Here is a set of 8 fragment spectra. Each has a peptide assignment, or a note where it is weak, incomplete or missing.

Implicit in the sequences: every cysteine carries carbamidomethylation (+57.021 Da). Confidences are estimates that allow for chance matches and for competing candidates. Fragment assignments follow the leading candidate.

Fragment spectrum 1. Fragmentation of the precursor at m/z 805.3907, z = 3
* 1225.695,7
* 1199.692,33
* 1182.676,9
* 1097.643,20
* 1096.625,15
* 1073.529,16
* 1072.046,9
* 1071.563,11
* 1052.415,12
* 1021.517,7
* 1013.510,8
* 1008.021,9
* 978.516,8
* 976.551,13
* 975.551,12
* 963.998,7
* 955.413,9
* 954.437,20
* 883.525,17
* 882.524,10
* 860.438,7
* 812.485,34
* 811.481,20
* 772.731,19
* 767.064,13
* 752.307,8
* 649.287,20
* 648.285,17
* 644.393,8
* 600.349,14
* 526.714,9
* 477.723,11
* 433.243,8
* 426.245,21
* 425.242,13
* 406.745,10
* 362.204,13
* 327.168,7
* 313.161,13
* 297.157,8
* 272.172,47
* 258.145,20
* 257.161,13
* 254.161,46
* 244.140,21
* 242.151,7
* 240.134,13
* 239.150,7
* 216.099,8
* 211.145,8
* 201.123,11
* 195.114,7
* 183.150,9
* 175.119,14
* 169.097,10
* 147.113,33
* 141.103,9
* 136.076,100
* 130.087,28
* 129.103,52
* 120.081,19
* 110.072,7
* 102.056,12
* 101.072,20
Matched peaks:
| m/z | ion |
|---|---|
| 147.113 | y1 |
| 362.204 | y3 |
| 433.243 | y4 |
| 1199.692 | y11 |
| 600.349 | y11++ |
| 244.140 | b2 |
| 752.307 | b6 |
| 1052.415 | b9 |
| 526.714 | b9++ |
| 129.103 | y1-H2O |
| 130.087 | y1-NH3 |
| 257.161 | y2-H2O |
| 258.145 | y2-NH3 |
| 1182.676 | y11-NH3 |
| 313.161 | b3-H3PO4 |
| 426.245 | b4-H3PO4 |
| 954.437 | b9-H3PO4 |
| 477.723 | b9-H3PO4++ |
| 1021.517 | b19-H3PO4++ |
| 772.731 | p-H3PO4+++ |
| 101.072 | Imm-Q |
| 102.056 | Imm-E |
| 120.081 | Imm-F |
| 136.076 | Imm-Y |
Ranking:
  RSS(ph)INNENGYPFGRPVLASQK, very likely
  RS(ph)SINNENGYPFGRPVLASQK, long shot
Positional isomers that this scan does not fully resolve.
Modifications: phosphorylation on S3
Precursor mass error: -1.5 ppm
Backbone bonds with an ion: 7 of 20
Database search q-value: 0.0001

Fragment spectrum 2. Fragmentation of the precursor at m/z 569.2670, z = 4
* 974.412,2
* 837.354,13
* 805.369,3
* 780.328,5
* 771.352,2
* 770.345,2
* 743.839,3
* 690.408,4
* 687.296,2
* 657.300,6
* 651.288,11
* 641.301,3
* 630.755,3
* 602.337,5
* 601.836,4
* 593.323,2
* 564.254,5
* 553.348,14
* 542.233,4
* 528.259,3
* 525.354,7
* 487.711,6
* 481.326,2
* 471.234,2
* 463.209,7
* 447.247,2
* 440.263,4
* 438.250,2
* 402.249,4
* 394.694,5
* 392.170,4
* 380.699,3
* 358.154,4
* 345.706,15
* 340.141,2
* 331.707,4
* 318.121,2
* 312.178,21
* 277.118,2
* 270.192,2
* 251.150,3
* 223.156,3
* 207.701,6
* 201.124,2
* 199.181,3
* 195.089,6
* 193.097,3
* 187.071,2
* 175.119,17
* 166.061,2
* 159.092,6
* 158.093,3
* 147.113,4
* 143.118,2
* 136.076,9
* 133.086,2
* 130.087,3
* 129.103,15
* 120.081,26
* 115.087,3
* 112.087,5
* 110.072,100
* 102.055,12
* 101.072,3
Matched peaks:
| m/z | ion |
|---|---|
| 175.119 | y1 |
| 392.170 | y3 |
| 463.209 | y4 |
| 564.254 | y5 |
| 651.288 | y6 |
| 780.328 | y7 |
| 837.354 | y8 |
| 974.412 | y9 |
| 487.711 | y9++ |
| 630.755 | y12++ |
| 687.296 | y13++ |
| 743.839 | y14++ |
| 270.192 | b2 |
| 394.694 | b6++ |
| 158.093 | y1-NH3 |
| 318.121 | y2-NH3 |
| 440.263 | b4-H3PO4 |
| 553.348 | b5-H3PO4 |
| 690.408 | b6-H3PO4 |
| 771.352 | b6-NH3 |
| 345.706 | b6-H3PO4++ |
| 402.249 | b7-H3PO4++ |
| 601.836 | b11-H3PO4++ |
| 187.071 | int. GE |
| 195.089 | int. HG |
| 223.156 | int. IH-CO |
| 251.150 | int. IH |
| 102.055 | Imm-E |
| 110.072 | Imm-H |
| 112.087 | Imm-R-NH3 |
| 602.337 | b11-H3PO4++ isotope |
Ranking:
  RIS(ph)TIHLLNGDHGESTAGCR, toss-up
  RIST(ph)IHLLNGDHGESTAGCR, long shot
Positional isomers that this scan does not fully resolve.

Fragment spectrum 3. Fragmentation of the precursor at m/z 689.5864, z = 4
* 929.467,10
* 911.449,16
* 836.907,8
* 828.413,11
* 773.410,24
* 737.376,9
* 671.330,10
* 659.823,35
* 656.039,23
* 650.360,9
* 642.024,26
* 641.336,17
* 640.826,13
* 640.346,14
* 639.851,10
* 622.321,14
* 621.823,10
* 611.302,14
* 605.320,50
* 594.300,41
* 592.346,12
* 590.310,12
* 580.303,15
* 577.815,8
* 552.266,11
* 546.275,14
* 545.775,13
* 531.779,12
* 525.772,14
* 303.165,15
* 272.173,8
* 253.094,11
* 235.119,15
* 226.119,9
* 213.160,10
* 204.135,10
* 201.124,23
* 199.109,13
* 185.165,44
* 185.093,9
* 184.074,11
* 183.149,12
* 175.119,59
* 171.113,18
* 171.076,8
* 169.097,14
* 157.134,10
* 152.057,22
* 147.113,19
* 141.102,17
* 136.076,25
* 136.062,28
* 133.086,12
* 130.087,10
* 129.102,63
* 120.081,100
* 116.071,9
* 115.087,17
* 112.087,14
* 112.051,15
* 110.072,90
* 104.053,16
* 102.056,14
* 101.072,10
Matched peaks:
| m/z | ion |
|---|---|
| 175.119 | y1 |
| 605.320 | y4 |
| 303.165 | y4++ |
| 773.410 | y6 |
| 213.160 | b2 |
| 929.467 | y8-H3PO4 |
| 185.165 | a2 |
| 641.336 | int. PSTAQR |
| 101.072 | Imm-Q |
| 104.053 | Imm-M |
| 110.072 | Imm-H |
| 112.087 | Imm-R-NH3 |
| 120.081 | Imm-F |
Ranking:
  LVPPSTAQRPSQHMPTSS(ph)PAPFWR, toss-up
  LVPPSTAQRPSQHMPTS(ph)SPAPFWR, long shot
Positional isomers that this scan does not fully resolve.

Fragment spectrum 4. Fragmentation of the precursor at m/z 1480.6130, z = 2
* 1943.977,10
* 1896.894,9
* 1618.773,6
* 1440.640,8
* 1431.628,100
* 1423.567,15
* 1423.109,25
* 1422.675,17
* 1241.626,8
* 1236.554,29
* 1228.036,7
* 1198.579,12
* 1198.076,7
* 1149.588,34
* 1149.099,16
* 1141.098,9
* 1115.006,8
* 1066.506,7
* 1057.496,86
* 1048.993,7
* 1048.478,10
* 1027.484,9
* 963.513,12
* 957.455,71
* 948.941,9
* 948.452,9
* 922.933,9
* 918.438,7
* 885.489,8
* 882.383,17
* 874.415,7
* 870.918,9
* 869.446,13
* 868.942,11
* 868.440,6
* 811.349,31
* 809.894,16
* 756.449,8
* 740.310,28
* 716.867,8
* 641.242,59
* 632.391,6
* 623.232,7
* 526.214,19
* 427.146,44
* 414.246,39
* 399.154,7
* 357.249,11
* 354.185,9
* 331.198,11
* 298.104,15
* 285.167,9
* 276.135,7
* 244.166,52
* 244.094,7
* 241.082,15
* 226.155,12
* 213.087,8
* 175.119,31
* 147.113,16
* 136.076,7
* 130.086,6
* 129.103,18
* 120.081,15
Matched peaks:
| m/z | ion |
|---|---|
| 175.119 | y1 |
| 414.246 | y4 |
| 756.449 | y7 |
| 885.489 | y8 |
| 716.867 | y13++ |
| 1618.773 | y15 |
| 809.894 | y15++ |
| 874.415 | y16++ |
| 276.135 | b2 |
| 1241.626 | y11-NH3 |
| 957.455 | y18-H3PO4++ |
| 1057.496 | y20-H3PO4++ |
| 1115.006 | y21-H3PO4++ |
| 1236.554 | y23-H3PO4++ |
| 1431.628 | p-H3PO4++ |
| 120.081 | Imm-F |
Ranking:
  FQDNEDAEPS(ph)EGESSPFEEVSRPAAR, very likely
Modifications: phosphorylation on S10
Precursor mass error: -1.0 ppm
Backbone bonds with an ion: 8 of 25
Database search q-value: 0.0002

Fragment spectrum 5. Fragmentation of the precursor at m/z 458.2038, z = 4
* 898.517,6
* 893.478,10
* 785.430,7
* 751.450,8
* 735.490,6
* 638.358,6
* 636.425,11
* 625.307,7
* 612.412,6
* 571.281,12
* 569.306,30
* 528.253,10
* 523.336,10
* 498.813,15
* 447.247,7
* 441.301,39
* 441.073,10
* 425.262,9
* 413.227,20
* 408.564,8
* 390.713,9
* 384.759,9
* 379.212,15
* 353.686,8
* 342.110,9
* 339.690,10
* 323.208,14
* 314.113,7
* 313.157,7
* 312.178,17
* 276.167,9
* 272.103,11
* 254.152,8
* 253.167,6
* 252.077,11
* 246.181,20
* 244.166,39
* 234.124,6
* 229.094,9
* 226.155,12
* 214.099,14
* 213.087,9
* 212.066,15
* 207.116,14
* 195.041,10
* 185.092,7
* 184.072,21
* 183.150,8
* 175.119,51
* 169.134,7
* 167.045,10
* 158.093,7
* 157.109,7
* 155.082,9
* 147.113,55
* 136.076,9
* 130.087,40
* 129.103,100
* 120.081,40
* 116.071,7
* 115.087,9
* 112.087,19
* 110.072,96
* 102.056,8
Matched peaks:
| m/z | ion |
|---|---|
| 175.119 | y1 |
| 276.167 | y2 |
| 413.227 | y3 |
| 207.116 | y3++ |
| 528.253 | y4 |
| 625.307 | y5 |
| 313.157 | y5++ |
| 569.306 | b5 |
| 353.686 | b6++ |
| 157.109 | y1-H2O |
| 158.093 | y1-NH3 |
| 110.072 | Imm-H |
| 112.087 | Imm-R-NH3 |
Ranking:
  RPLSDHS(ph)STGSPDHTR, long shot
  RPLSDHSS(ph)TGSPDHTR, long shot
  RPLSDHSSTGS(ph)PDHTR, long shot
  RPLSDHSST(ph)GSPDHTR, long shot
Positional isomers that this scan does not fully resolve.

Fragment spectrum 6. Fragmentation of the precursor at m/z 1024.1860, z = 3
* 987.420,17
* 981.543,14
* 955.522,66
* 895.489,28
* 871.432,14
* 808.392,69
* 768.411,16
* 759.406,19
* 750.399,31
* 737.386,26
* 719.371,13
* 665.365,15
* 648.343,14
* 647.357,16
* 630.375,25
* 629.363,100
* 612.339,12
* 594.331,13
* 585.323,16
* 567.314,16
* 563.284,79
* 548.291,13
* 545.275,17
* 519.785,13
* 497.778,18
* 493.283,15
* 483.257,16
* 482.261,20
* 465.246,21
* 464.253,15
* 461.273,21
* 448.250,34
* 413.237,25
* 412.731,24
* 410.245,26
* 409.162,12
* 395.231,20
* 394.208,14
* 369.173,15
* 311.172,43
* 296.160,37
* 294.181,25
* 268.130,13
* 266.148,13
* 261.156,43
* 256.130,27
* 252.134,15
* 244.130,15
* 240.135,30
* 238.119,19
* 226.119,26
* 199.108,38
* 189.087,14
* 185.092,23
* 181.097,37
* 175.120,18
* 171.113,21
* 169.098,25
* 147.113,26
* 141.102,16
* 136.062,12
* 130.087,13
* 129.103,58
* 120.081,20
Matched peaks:
| m/z | ion |
|---|---|
| 147.113 | y1 |
| 261.156 | y2 |
| 461.273 | y4 |
| 629.363 | y6 |
| 955.522 | y9 |
| 808.392 | y15++ |
| 189.087 | b2 |
| 129.103 | y1-H2O |
| 130.087 | y1-NH3 |
| 244.130 | y2-NH3 |
| 612.339 | y6-NH3 |
| 519.785 | y10-H3PO4++ |
| 759.406 | y15-H3PO4++ |
| 268.130 | b3-H2O |
| 369.173 | b4-H2O |
| 482.261 | b5-H2O |
| 238.119 | int. PAS-H2O |
| 240.135 | int. APA |
| 256.130 | int. PAS |
| 266.148 | int. APP |
| 296.160 | int. PPT |
| 311.172 | int. APAA |
| 413.237 | int. TPTL |
| 483.257 | int. PASLN |
| 585.323 | int. PTLTTA |
Ranking:
  STPTLTTAPAAAVTTAPPTPST(ph)PTQPASLNK, toss-up
  STPTLTTAPAAAVTTAPPT(ph)PSTPTQPASLNK, long shot
  STPTLTTAPAAAVTTAPPTPS(ph)TPTQPASLNK, long shot
Positional isomers that this scan does not fully resolve.

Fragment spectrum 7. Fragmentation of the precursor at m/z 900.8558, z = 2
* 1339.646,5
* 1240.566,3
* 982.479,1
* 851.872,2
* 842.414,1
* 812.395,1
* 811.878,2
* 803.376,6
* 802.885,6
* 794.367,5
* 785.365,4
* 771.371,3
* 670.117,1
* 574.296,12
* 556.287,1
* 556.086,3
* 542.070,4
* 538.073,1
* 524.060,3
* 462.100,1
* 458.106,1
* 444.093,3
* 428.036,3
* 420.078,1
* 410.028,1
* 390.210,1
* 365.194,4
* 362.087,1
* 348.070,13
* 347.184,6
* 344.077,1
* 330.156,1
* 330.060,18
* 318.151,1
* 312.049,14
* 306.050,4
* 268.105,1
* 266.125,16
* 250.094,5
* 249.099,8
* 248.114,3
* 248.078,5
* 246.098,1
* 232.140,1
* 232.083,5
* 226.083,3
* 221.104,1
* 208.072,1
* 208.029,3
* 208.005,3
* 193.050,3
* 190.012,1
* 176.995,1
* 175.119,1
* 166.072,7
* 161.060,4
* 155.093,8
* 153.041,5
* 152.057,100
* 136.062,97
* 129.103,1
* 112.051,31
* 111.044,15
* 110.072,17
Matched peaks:
| m/z | ion |
|---|---|
| 175.119 | y1 |
| 232.140 | y2 |
| 390.210 | y4 |
| 574.296 | y6 |
| 266.125 | b2 |
| 365.194 | b3 |
| 556.287 | y6-H2O |
| 771.371 | y9-H3PO4 |
| 842.414 | y10-H3PO4 |
| 248.114 | b2-H2O |
| 249.099 | b2-NH3 |
| 347.184 | b3-H2O |
| 851.872 | p-H3PO4++ |
| 110.072 | Imm-H |
Ranking:
  HQVNGS(ph)ASAGAS(ph)PSGTGR, toss-up
  HQVNGSAS(ph)AGAS(ph)PSGTGR, toss-up
Positional isomers that this scan does not fully resolve.

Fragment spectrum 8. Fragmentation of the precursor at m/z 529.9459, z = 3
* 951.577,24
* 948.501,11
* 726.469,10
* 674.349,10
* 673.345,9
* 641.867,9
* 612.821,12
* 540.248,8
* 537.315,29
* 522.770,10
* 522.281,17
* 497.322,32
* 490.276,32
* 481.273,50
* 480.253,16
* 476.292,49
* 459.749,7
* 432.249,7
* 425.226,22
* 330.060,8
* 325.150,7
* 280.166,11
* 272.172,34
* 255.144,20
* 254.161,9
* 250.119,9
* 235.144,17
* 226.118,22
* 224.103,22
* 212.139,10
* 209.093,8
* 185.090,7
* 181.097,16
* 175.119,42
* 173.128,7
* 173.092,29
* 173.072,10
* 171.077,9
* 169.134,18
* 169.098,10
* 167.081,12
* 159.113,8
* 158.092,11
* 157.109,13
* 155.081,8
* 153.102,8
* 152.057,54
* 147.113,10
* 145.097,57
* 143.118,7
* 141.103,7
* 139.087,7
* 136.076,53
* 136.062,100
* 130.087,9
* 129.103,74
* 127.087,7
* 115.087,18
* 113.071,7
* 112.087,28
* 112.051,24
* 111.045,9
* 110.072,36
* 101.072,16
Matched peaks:
| m/z | ion |
|---|---|
| 175.119 | y1 |
| 272.172 | y2 |
| 497.322 | y4 |
| 726.469 | y6 |
| 951.577 | y8 |
| 476.292 | y8++ |
| 173.092 | b2 |
| 157.109 | y1-H2O |
| 158.092 | y1-NH3 |
| 254.161 | y2-H2O |
| 255.144 | y2-NH3 |
| 155.081 | b2-H2O |
| 145.097 | a2 |
| 101.072 | Imm-Q |
| 112.087 | Imm-R-NH3 |
Ranking:
  TAST(ph)PVPQTKPKPR, toss-up
  TAS(ph)TPVPQTKPKPR, long shot
Positional isomers that this scan does not fully resolve.

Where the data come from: Material from Neurospora crassa was analysed. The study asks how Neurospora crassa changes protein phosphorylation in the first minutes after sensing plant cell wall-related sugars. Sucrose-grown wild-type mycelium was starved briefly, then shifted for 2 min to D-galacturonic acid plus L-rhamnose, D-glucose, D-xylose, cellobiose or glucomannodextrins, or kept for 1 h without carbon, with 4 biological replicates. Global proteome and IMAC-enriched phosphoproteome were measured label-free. Mycelia lysed, reduced, alkylated, trypsin digested, C18 desalted; 200 µg peptides enriched for phosphopeptides by Fe3+-NTA IMAC; label-free LC-MS/MS on Q Exactive (HF) for global and phospho-proteome. Enzymatic digestion was performed using trypsin.